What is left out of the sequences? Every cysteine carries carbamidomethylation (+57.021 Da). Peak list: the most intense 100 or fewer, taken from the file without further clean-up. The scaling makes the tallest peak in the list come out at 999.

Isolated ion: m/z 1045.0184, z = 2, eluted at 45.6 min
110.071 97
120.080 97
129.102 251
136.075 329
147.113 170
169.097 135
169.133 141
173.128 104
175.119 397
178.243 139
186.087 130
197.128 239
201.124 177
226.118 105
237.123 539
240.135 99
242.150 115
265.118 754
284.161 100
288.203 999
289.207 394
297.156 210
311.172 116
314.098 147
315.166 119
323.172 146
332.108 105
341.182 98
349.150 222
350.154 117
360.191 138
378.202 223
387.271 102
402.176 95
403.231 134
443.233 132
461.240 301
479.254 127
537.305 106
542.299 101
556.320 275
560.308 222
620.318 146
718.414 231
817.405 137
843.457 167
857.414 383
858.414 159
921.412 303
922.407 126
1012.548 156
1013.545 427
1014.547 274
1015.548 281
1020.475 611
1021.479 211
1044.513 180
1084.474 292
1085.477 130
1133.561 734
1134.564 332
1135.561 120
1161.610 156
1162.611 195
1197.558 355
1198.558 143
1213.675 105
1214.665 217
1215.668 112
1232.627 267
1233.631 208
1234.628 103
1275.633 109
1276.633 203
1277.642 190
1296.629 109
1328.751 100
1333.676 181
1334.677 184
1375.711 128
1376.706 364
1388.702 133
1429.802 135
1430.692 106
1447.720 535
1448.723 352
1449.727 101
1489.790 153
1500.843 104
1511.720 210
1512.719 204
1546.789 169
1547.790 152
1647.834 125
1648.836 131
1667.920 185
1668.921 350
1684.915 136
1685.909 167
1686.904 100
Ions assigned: y1 at 175.119; y5 at 620.318; y8 at 921.412; y9 at 1084.474; y10 at 1197.558; y11 at 1296.629; y13 at 1511.720; b2 at 265.118; b3 at 378.202; b4 at 479.254; y5-CH4SO at 556.320; y8-CH4SO at 857.414; y9-CH4SO at 1020.475; y10-CH4SO at 1133.561; y11-CH4SO at 1232.627; y12-CH4SO at 1333.676; y13-CH4SO at 1447.720; y14-CH4SO at 1546.789; y15-CH4SO at 1647.834; b3-H2O at 360.191; b4-H2O at 461.240; b5-H2O at 560.308; a2 at 237.123; int TVN-H2O at 297.156; int TVN at 315.166; immonium Y at 136.075; y8-CH4SO iso1 at 858.414; y8 iso1 at 922.407; y9-CH4SO iso1 at 1021.479; y9 iso1 at 1085.477; y10-CH4SO iso1 at 1134.564; y10-CH4SO iso2 at 1135.561; y10 iso1 at 1198.558; y11-CH4SO iso1 at 1233.631; y11-CH4SO iso2 at 1234.628; y12-CH4SO iso1 at 1334.677; y13-CH4SO iso1 at 1448.723; y13-CH4SO iso2 at 1449.727; y13 iso1 at 1512.719; y14-CH4SO iso1 at 1547.790; y15-CH4SO iso1 at 1648.836
Proposed peptide: TYLTVNTVIYGEDINAM[Oxidation]R
Confidence: 99%
Close rivals: none
Modifications: oxidation on M17; Calculated monoisotopic mass: 2088.0198 Da; Error: +1.2 ppm; Intensity explained: 51%; Bond coverage: 10 of 17; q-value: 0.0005; Observed mass: 2088.022 Da; Stretches of unproven order: T1-Y2, N6-T7, G11-D13, I14-M17

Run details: The sample was sourced from Prevotella intermedia ATCC 25611 = DSM 20706. Recorded for this sample: strain: ATCC 25611; medium: brain-heart infusion and tryptic soy broth with hemin, vitamin K and cysteine; time: 24 h growth. The peptides result from digestion with trypsin. Note that the instrument was Orbitrap Fusion Lumos.